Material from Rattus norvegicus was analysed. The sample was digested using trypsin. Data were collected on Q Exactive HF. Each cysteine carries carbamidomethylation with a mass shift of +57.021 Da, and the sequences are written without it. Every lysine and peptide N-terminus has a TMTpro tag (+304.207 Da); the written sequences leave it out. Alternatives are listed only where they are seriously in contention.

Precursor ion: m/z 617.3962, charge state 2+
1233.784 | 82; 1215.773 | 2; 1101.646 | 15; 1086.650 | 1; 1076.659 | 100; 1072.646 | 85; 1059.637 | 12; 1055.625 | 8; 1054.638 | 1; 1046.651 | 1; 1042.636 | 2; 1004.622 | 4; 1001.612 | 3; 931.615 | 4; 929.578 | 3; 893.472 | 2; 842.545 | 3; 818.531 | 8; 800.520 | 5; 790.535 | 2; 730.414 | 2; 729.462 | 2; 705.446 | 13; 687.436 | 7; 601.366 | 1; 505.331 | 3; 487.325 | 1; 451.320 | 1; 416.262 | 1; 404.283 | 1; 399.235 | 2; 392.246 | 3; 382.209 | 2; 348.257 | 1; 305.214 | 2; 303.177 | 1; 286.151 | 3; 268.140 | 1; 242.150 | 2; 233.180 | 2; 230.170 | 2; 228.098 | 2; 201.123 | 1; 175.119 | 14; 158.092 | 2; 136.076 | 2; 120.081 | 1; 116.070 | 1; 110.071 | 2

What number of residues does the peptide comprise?
It has 8 residues.

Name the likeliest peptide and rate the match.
{"SLLSILQR": 0.95, "SLLSLLQR": 0.05}
The sequence fits with Ile and with Leu.

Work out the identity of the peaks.
175.119 → y1
303.177 → y2
416.262 → y3
729.462 → y6
842.545 → y7
392.246 → b1
505.331 → b2
705.446 → b4
818.531 → b5
931.615 → b6
158.092 → y1-NH3
286.151 → y2-NH3
399.235 → y3-NH3
687.436 → b4-H2O
800.520 → b5-H2O
790.535 → a5
1233.784 → precursor
305.214 → cleaved tag

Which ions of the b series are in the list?
b1, b2, b4, b5 and b6.

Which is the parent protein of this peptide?
E3 ubiquitin-protein ligase HUWE1 (Huwe1, P51593), residues 3302 to 3309; number of other genes with the same peptide: 3.

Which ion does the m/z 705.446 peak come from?
That's b4 at m/z 705.446, in other words the first 4 residues (SLLS), charge 1+.

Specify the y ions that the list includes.
y1, y2, y3, y6 and y7.